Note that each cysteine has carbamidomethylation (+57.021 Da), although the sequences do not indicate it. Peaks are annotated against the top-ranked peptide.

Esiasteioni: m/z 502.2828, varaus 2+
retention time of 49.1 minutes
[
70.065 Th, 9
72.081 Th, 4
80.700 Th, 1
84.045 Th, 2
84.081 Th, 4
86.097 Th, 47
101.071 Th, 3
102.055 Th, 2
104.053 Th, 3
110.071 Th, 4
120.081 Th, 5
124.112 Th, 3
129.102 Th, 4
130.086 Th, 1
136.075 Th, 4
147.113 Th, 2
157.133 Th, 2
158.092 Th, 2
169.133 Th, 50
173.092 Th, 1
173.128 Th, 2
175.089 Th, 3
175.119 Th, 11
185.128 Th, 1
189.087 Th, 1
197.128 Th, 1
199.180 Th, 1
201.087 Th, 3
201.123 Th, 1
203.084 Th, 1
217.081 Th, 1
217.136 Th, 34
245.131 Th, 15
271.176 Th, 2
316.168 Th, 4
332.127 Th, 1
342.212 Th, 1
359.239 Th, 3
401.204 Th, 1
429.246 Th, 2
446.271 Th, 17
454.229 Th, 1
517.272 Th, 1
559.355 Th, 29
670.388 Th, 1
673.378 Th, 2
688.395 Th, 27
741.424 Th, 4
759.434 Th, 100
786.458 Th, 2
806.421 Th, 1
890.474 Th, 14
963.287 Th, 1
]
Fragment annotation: [(175.119, "y(1) +R"), (359.239, "y(3) +AL"), (446.271, "y(4) +S"), (559.355, "y(5) +I"), (688.395, "y(6) +E"), (759.434, "y(7) +A"), (890.474, "y(8) +M"), (245.131, "b(2) +LM"), (316.168, "b(3) +A"), (158.092, "y(1)-17"), (271.176, "y(2)-17"), (342.212, "y(3)-17"), (429.246, "y(4)-17"), (670.388, "y(6)-18"), (741.424, "y(7)-18"), (217.136, "a(2)"), (157.133, "internal AL-28"), (173.092, "internal AE-28"), (173.128, "internal IS-28"), (175.089, "internal MA-28"), (185.128, "internal AL"), (201.087, "internal AE"), (201.123, "internal IS"), (203.084, "internal MA"), (332.127, "internal MAE"), (401.204, "internal AEIS"), (84.045, "immonium E-18"), (86.097, "immonium L/I"), (102.055, "immonium E"), (104.053, "immonium M")]
Interpretation: LMAEISALR - very strong, 99%
PTMs: none | Molecular formula: C43H78N12O13S | Theoretical neutral mass: 1002.5532 Da | Precursor mass error: -2.1 ppm | Share of listed intensity explained: 76% | From protein: Putative vesicle-associated membrane protein (Vamp) (G4VKP4) | Species: Schistosoma mansoni | Observed mass: 1002.551 Da

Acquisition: The sample material stems from Schistosoma mansoni. Experimental condition: material: esophageal fragment of adult worm; time: adult, 45 days after mouse infection. The digestion used trypsin. Spectra from Q Exactive HF.